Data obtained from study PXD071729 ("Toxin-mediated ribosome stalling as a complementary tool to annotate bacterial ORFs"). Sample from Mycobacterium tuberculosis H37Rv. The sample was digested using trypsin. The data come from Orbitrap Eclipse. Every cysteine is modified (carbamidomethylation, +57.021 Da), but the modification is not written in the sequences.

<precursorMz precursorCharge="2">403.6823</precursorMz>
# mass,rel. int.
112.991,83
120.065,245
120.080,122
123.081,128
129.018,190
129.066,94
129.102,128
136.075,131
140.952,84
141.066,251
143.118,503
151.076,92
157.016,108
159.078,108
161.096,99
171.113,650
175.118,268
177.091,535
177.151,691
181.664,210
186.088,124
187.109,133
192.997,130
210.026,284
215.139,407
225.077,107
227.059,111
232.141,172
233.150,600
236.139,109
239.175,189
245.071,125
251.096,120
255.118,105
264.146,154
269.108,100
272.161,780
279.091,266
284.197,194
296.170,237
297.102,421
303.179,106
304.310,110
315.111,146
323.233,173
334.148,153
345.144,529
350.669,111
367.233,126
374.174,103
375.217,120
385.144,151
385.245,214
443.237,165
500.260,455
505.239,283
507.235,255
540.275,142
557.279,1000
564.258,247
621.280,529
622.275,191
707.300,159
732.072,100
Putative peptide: GGAGGGM[Oxidation]QR - probable
Modified residues: oxidation on M7; Precursor mass error: -0.0 ppm; Bond coverage: 5 of 8; Taxon: Mycobacterium tuberculosis; Measured neutral mass: 805.350 Da
Peaks accounted for:
y6-CH4SO+	557.279
y6+	621.280
y5-CH4SO+	500.260
y1+	175.118
y4+	507.235
y5+	564.258
y4-CH4SO+	443.237
b3+	186.088
y2+	303.179